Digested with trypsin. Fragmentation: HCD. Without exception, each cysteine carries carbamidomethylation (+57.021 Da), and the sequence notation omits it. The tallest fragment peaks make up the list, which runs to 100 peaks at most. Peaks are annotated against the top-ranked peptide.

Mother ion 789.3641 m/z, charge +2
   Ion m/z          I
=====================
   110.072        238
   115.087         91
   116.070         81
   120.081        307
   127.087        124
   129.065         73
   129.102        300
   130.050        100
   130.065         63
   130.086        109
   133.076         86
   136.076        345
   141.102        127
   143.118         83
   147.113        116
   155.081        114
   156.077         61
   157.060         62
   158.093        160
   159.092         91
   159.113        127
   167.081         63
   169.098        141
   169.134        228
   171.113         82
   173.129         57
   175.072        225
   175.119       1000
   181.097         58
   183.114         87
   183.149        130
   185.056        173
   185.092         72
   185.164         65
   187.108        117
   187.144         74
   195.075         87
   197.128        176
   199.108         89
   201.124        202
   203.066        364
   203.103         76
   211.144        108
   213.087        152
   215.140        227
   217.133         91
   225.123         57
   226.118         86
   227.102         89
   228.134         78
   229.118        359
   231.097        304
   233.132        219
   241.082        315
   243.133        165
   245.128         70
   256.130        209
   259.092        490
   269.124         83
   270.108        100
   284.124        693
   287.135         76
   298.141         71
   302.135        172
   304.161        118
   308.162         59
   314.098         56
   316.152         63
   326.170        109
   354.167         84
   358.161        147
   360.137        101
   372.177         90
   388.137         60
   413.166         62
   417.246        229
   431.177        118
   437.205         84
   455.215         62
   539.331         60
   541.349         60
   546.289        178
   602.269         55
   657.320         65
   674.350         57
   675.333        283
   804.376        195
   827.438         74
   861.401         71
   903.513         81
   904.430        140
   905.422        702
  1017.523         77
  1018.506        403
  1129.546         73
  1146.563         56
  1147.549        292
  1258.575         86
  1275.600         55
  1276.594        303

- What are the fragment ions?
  {"y1": 175.119, "y2": 304.161, "y3": 417.246, "y4": 546.289, "y5": 675.333, "y6": 804.376, "y7": 905.422, "y8": 1018.506, "y9": 1147.549, "y10": 1276.594, "b2": 203.066, "b3": 302.135, "b4": 431.177, "y1-NH3": 158.093, "y2-NH3": 287.135, "y5-H2O": 657.320, "y9-H2O": 1129.546, "y10-H2O": 1258.575, "b2-H2O": 185.056, "b3-H2O": 284.124, "b4-H2O": 413.166, "a2": 175.072, "int. SVE-H2O": 298.141, "int. SVE": 316.152, "int. EEI-H2O": 354.167, "int. VEE": 358.161, "int. EEI": 372.177, "int. EEQ(+0.98)": 388.137}

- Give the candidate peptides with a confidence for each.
  DSVEEITEEQ(+0.98)LER
Estimated confidence: very high, 99%

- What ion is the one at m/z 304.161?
  Identity of m/z 304.161: y2 - the last 2 residues (ER), charge 1+.

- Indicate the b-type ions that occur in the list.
  b2, b3 and b4.

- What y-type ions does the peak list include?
  y1, y2, y3, y4, y5, y6, y7, y8, y9 and y10.